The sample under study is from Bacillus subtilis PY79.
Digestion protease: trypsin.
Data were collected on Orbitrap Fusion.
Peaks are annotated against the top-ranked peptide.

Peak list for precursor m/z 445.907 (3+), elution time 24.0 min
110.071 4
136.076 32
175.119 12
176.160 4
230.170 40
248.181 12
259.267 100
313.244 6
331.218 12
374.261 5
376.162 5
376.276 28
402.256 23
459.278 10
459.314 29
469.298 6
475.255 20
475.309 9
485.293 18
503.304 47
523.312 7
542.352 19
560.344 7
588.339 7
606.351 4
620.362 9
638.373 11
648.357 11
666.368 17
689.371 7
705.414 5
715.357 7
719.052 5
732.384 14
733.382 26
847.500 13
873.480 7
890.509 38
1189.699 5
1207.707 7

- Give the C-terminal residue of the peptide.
  Lysine (K)

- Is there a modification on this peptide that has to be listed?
  Yes, as follows: a TMT 6/10/11-plex tag on the N-terminus, oxidation on M5, oxidation on M6 and a TMT 6/10/11-plex tag on K7.

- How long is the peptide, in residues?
  A total of 7 residues.

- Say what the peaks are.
  136.076: immonium Y | 230.170: intact tag | 331.218: b(1) | 374.261: a(2) | 376.276: y(1) | 402.256: b(2) | 459.314: y(2)-CH4SO | 475.309: a(3) | 485.293: b(3)-H2O | 503.304: b(3) | 523.312: y(2) | 606.351: y(3)-CH4SO | 638.373: a(4) | 648.357: b(4)-H2O | 666.368: b(4)

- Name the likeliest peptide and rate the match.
  * [TMT6plex]-TATYM[Oxidation]M[Oxidation]K[TMT6plex]: 99%

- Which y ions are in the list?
  y1 and y2.

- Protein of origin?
  Spore coat protein F-like protein YhcQ (yhcQ, P54601), residues 90 to 96.

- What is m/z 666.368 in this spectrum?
  The signal at m/z 666.368 corresponds to b(4), namely the first 4 residues (TATY), charge 1+.